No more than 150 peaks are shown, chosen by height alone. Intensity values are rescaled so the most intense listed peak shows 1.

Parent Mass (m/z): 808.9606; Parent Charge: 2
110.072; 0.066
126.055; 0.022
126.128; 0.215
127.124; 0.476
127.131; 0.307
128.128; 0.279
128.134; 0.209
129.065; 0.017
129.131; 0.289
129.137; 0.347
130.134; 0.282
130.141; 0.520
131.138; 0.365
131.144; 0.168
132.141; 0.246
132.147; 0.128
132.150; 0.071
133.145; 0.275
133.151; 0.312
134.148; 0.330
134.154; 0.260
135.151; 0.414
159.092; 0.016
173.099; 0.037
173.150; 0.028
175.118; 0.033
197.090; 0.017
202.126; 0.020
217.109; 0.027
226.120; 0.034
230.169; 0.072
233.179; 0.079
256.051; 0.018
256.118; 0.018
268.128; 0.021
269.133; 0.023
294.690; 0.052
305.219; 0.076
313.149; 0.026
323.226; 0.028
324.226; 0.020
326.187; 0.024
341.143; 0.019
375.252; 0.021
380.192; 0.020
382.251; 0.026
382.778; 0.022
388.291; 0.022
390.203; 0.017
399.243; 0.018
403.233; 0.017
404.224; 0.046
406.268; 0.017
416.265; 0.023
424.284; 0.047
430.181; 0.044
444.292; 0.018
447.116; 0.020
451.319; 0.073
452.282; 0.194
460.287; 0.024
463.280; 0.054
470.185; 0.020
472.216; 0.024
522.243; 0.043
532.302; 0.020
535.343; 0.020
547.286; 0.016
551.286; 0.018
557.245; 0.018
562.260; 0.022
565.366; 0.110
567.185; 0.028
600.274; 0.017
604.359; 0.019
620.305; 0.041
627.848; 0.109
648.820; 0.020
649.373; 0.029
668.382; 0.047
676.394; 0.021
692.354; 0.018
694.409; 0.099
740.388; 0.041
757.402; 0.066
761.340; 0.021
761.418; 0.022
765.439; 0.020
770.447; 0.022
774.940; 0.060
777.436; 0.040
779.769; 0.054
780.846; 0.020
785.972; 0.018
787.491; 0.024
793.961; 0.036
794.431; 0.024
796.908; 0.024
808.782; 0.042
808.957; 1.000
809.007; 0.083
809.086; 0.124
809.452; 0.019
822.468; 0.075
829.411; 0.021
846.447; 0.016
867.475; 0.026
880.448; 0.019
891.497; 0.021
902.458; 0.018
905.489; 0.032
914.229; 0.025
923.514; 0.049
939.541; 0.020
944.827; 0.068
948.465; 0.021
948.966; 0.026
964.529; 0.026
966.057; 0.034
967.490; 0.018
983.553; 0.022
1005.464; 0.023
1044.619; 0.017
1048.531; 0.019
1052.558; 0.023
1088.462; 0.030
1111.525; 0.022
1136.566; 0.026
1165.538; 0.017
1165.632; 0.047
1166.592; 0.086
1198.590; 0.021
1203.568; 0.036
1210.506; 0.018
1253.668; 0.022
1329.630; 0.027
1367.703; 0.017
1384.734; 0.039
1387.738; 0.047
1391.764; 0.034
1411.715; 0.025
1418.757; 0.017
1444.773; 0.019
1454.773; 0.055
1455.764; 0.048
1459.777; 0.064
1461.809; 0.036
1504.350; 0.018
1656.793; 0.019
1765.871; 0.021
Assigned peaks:
451.319,y1 +K[TMTpro]
765.439,y4 +AEN
822.468,y5 +G
1165.632,y8 +LET
452.282,b1 +[TMTpro]-F
565.366,b2 +L
694.409,b3 +E
923.514,b6 +TGA
1052.558,b7 +E
1166.592,b8 +N
676.394,b3-H2O
424.284,a1
808.957,prec 2+
126.128,tag reporter
127.124,tag reporter
127.131,tag reporter
128.128,tag reporter
128.134,tag reporter
129.131,tag reporter
129.137,tag reporter
130.134,tag reporter
130.141,tag reporter
131.138,tag reporter
131.144,tag reporter
132.141,tag reporter
132.147,tag reporter
132.150,tag reporter
133.145,tag reporter
133.151,tag reporter
134.148,tag reporter
134.154,tag reporter
135.151,tag reporter
809.452,prec 2+ M+1
Hits:
1. [TMTpro]-FLETGAENK[TMTpro] | very high
Elemental formula: C60[13C]14H119N13[15N]4O22 | Monoisotopic mass: 1615.9067 Da | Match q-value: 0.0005 | Protein's organism: Homo sapiens | Observed mass: 1615.907 Da | Order taken from the database: none

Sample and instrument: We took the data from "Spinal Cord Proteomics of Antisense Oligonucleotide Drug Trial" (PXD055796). Sample source (organism): Homo sapiens. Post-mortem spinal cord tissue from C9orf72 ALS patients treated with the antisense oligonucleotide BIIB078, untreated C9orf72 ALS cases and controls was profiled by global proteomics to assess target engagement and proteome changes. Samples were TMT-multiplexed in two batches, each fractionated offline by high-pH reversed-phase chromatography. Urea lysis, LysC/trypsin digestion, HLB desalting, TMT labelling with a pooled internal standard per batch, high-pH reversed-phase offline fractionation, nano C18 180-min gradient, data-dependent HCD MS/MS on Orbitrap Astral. Conditions of this sample: run type: fraction series; material: spinal cord tissue; extract: high-pH reversed-phase peptide fraction; fraction: 86. Digestion enzyme: trypsin. Fragmentation by HCD; spectra measured on Orbitrap Astral.